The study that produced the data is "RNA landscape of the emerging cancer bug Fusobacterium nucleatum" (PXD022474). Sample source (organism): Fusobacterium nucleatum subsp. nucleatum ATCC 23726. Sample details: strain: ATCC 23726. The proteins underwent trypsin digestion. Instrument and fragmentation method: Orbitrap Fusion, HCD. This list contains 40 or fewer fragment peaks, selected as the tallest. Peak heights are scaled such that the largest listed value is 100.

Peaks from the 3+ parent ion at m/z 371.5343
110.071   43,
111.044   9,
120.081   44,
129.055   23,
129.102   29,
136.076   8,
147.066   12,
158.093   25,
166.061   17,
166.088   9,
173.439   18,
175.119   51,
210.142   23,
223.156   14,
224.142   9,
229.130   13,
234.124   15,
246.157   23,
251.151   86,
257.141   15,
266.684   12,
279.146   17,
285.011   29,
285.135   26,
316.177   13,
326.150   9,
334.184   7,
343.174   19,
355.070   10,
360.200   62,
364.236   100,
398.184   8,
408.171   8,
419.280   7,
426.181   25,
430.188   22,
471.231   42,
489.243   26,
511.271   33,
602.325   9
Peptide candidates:
1. IHLM(+15.99)LENAR [99%]
PTMs: oxidation on M4
Chemical formula: C47H81N15O14S
Mass error: +0.2 ppm
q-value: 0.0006
Protein match: 2-hydroxyglutaryl-CoA dehydratase (HMPREF0397_0892, D5RCF7)
Taxon: Fusobacterium nucleatum
Annotated peaks: 110.071 (imm(H)), 158.093 (y1-17), 175.119 (y1), 223.156 (a2), 229.130 (y2-17), 246.157 (y2), 251.151 (b2), 343.174 (y3-17), 360.200 (y3), 364.236 (b3), 398.184 (internal-HLM(+15.99)), 471.231 (y4-18), 489.243 (y4), 511.271 (b4), 602.325 (y5)